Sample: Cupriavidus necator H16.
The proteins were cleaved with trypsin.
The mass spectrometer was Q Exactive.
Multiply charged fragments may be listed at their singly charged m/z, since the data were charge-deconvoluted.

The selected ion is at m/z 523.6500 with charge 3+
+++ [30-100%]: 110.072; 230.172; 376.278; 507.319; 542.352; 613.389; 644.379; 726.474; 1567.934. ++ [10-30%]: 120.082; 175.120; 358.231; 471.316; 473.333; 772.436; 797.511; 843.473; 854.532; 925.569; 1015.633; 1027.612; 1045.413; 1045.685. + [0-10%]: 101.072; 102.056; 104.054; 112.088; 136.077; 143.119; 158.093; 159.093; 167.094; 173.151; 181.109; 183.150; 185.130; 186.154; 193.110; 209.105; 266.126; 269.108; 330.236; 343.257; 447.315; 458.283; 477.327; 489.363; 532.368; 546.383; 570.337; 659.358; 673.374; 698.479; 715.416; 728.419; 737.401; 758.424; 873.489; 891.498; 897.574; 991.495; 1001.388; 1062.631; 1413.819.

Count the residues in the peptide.
Residues: 11.

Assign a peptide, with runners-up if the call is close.
#1 (tmt)-QLAALAGAHMK(tmt) (secure, 99%)

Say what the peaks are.
imm H at 110.072, y1 at 376.278, b4 at 613.389, y3 at 644.379, y2 at 507.319, whole tag at 230.172, b3 at 542.352, b5 at 726.474, b7 at 854.532, b1 at 358.231, y5 at 772.436, b6 at 797.511, b2 at 471.316, b8 at 925.569, y6 at 843.473, y4 at 715.416, internal HM at 269.108, internal AH at 209.105, internal GAH at 266.126, imm M at 104.054, internal LA at 185.130, a1 at 330.236, a5 at 698.479, imm Q at 101.072, b9 at 1062.631, a8 at 897.574, internal AH-CO at 181.109

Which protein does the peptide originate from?
NAD-dependent succinate-semialdehyde dehydrogenase (gabD4, Q0JZI5), residues 234 to 244.

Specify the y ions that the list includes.
y1, y2, y3, y4, y5 and y6.

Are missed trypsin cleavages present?
Zero.